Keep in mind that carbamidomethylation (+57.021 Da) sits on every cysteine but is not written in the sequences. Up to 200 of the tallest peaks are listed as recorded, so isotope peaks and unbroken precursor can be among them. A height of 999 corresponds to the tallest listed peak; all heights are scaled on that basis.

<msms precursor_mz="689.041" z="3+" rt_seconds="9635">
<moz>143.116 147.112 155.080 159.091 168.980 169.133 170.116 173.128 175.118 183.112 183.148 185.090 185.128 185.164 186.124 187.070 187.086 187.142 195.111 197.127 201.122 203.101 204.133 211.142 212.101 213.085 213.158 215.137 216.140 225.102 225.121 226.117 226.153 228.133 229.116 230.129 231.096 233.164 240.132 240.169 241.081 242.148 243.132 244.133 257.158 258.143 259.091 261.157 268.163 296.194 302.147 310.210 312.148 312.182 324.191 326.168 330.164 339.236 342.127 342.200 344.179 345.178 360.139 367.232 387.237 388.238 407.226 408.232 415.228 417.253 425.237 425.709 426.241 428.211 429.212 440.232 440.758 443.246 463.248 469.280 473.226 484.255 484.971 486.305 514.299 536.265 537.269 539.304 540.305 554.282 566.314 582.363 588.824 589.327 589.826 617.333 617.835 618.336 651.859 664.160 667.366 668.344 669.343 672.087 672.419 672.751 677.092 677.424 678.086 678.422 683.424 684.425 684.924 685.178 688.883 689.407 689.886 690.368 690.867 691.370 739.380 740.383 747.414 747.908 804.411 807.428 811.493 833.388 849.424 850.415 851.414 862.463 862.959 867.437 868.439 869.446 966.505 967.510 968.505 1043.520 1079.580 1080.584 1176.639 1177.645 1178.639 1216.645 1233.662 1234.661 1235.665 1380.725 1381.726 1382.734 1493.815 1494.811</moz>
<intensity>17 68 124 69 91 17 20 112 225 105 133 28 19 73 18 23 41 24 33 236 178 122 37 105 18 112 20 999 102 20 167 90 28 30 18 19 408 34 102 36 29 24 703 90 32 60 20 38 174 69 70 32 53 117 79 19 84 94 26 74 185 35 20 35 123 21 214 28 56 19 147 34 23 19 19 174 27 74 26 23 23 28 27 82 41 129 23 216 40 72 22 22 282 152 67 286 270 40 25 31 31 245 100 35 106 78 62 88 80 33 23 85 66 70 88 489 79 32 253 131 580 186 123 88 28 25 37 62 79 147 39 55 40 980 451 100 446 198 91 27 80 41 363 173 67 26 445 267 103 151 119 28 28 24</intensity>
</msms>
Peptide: ELVTELFGPLVQAEVQHR
Confidence: very strong
Alternatives: n/a
Modified residues: none | Elemental formula: C93H149N25O28 | Calculated monoisotopic mass: 2064.1004 Da | Share of listed intensity explained: 75% | Bond coverage: 15 of 17 | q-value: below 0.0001 | From protein: GON7 subunit of KEOPS complex (GON7, G7MZ17) | Residues: 42-59 | Species: Macaca mulatta | Residues the ladder does not order: E1-L2, Q16-H17
Fragment assignments: internal GP at 155.080, internal VT-CO at 173.128, y1 at 175.118, internal VT-H2O at 183.112, internal PL-CO at 183.148, internal LV-CO at 185.164, internal VT at 201.122, internal TE-CO at 203.101, internal PL at 211.142, internal TE-H2O at 213.085, internal LV at 213.158, a2 at 215.137, a2 isotope at 216.140, b2-H2O at 225.121, internal VQ at 228.133, internal EV at 229.116, internal TE at 231.096, internal LF-CO at 233.164, b2 at 243.132, b2 isotope at 244.133, internal LF at 261.157, internal GPL at 268.163, internal FGP at 302.147, internal PLV at 310.210, b3-H2O at 324.191, internal TEL-H2O at 326.168, internal VTE at 330.164, b3 at 342.200, internal TEL at 344.179, internal GPLV at 367.232, internal LFGP at 415.228, b4-H2O at 425.237, y7-NH3++ at 425.709, b4-H2O isotope at 426.241, internal VQAE at 428.211, y3 at 440.232, b4 at 443.246, y4 at 539.304, y4 isotope at 540.305, b5-H2O at 554.282, y10++ at 588.824, y10++ isotope at 589.327, y10++ 2nd isotope at 589.826, y11++ at 617.333, y11++ isotope at 617.835, y11++ 2nd isotope at 618.336, b6-H2O at 667.366, y5 at 668.344, y5 isotope at 669.343, y12++ at 690.867, y12++ isotope at 691.370, y6 at 739.380, y6 isotope at 740.383, y13++ at 747.414, y7-H2O at 849.424, y7-NH3 at 850.415, y7-NH3 isotope at 851.414, y15++ at 862.463, y15++ isotope at 862.959, y7 at 867.437, y7 isotope at 868.439, y7 2nd isotope at 869.446, y8 at 966.505, y8 isotope at 967.510, y8 2nd isotope at 968.505, y9 at 1079.580, y9 isotope at 1080.584, y10 at 1176.639, y10 isotope at 1177.645, y10 2nd isotope at 1178.639, y11-NH3 at 1216.645, y11 at 1233.662, y11 isotope at 1234.661, y11 2nd isotope at 1235.665, y12 at 1380.725, y12 isotope at 1381.726, y12 2nd isotope at 1382.734, y13 at 1493.815, y13 isotope at 1494.811

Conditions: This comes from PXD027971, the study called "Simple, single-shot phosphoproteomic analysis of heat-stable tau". Species listed for the study: Macaca mulatta and Rattus norvegicus. The sample: material: dorsolateral prefrontal cortex; time: 28.6 years of age; age group: aged; extract: heat-stable fraction, total lysate (unenriched). Enzymatic digestion was performed using trypsin. The peptides were measured on Q Exactive.